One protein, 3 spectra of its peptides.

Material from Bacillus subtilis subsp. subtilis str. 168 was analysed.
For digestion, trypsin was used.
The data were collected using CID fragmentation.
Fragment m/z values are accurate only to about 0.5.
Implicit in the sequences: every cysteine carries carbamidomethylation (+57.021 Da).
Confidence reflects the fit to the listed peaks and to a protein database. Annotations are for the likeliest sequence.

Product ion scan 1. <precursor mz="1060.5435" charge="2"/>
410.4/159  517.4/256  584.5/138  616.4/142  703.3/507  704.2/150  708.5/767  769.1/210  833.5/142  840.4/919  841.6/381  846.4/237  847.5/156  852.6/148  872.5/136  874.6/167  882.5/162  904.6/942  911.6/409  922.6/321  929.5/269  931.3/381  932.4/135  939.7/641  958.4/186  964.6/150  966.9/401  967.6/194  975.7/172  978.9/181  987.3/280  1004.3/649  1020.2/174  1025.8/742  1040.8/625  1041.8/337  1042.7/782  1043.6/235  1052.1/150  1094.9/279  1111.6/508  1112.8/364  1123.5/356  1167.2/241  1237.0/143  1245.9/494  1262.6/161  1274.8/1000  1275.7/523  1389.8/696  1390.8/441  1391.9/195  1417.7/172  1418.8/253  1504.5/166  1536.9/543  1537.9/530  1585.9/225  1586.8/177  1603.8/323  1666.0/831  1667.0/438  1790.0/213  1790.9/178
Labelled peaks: 517.4 (y4), 616.4 (y5), 703.3 (y6), 840.4 (y7), 939.7 (y8), 1040.8 (y9), 1111.6 (y10), 1274.8 (y11), 1389.8 (y12), 1536.9 (y13), 769.1 (y13^2+), 1666.0 (y14), 833.5 (y14^2+), 911.6 (y16^2+), 975.7 (y17^2+), 1004.3 (y18^2+), 584.5 (b6), 846.4 (b8), 1417.7 (b13), 1603.8 (b15), 1790.0 (b16), 931.3 (b17^2+), 1262.6 (b12-18), 1585.9 (b15-18), 704.2 (y6 M+1), 841.6 (y7 M+1), 847.5 (b8 M+1), 1041.8 (y9 M+1), 1112.8 (y10 M+1), 1275.7 (y11 M+1), 1390.8 (y12 M+1), 1537.9 (y13 M+1), 1667.0 (y14 M+1), 1790.9 (b16 M+1)
Peptide candidates:
* IGQGVEFDYATVHSVWAIK [secure, 99%]

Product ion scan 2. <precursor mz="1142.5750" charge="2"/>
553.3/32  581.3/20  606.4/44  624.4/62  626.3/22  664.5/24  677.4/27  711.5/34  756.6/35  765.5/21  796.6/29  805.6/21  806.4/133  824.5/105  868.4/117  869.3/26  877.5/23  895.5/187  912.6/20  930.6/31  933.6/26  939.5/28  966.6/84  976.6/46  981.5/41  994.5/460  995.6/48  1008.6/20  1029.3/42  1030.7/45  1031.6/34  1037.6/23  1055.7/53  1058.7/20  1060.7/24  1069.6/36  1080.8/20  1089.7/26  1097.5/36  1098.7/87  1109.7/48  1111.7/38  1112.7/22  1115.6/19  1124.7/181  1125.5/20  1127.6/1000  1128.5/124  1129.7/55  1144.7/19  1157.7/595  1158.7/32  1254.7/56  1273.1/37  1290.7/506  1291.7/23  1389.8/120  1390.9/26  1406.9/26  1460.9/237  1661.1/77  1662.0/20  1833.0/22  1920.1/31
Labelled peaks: 805.6 (y7), 933.6 (y8), 1030.7 (y9), 1127.6 (y10), 1290.7 (y11), 1389.8 (y12), 1460.9 (y13), 1661.1 (y15), 1833.0 (y17), 1920.1 (y18), 1029.3 (y19^2+), 624.4 (b7), 711.5 (b8), 824.5 (b9), 895.5 (b10), 994.5 (b11), 1157.7 (b12), 1254.7 (b13), 1109.7 (y10-18), 606.4 (b7-18), 806.4 (b9-18), 877.5 (b10-18), 976.6 (b11-18), 796.6 (a9), 966.6 (a11), 995.6 (b11 M+1), 1031.6 (y9 M+1), 1128.5 (y10 M+1), 1158.7 (b12 M+1), 1291.7 (y11 M+1), 1390.9 (y12 M+1)
Peptide candidates:
* AGVHSGDSIAVYPPQSLTEDIK [secure, 99%]

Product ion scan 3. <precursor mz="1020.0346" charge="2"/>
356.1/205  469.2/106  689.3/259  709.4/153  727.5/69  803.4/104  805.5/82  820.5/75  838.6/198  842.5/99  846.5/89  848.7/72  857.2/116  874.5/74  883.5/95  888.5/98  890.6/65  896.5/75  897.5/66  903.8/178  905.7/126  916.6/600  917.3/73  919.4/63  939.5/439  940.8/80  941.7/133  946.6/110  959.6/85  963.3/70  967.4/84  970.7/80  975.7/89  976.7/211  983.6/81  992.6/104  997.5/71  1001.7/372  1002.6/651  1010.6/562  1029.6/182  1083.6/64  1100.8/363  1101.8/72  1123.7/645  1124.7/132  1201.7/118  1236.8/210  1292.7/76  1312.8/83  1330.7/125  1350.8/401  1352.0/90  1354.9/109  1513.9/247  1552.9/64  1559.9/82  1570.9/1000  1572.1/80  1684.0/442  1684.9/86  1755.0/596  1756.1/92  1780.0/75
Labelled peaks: 709.4 (y7), 838.6 (y8), 939.5 (y9), 1010.6 (y10), 1123.7 (y11), 1236.8 (y12), 1350.8 (y13), 1513.9 (y14), 1570.9 (y15), 1684.0 (y16), 842.5 (y16^2+), 1755.0 (y17), 946.6 (y18^2+), 356.1 (b3), 469.2 (b4), 689.3 (b6), 803.4 (b7), 916.6 (b8), 1029.6 (b9), 1100.8 (b10), 1201.7 (b11), 1330.7 (b12), 1559.9 (b15), 1780.0 (b17), 890.6 (b17^2+), 820.5 (y8-18), 992.6 (y10-18), 1552.9 (y15-18), 1083.6 (b10-17), 888.5 (a8), 1001.7 (a9), 1101.8 (b10 M+1), 1124.7 (y11 M+1), 1352.0 (y13 M+1), 1684.9 (y16 M+1), 1756.1 (y17 M+1)
Peptide candidates:
* FHAIGYNILATEGTAGYLK [secure, 99%]

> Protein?
Carbamoyl phosphate synthase pyrimidine-specific large chain (pyrAB, P25994).

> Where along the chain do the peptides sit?
IGQGVEFDYATVHSVWAIK (564-582), AGVHSGDSIAVYPPQSLTEDIK (776-797), FHAIGYNILATEGTAGYLK (957-975).

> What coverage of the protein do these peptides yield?
60 of 1071 residues, which is 6%.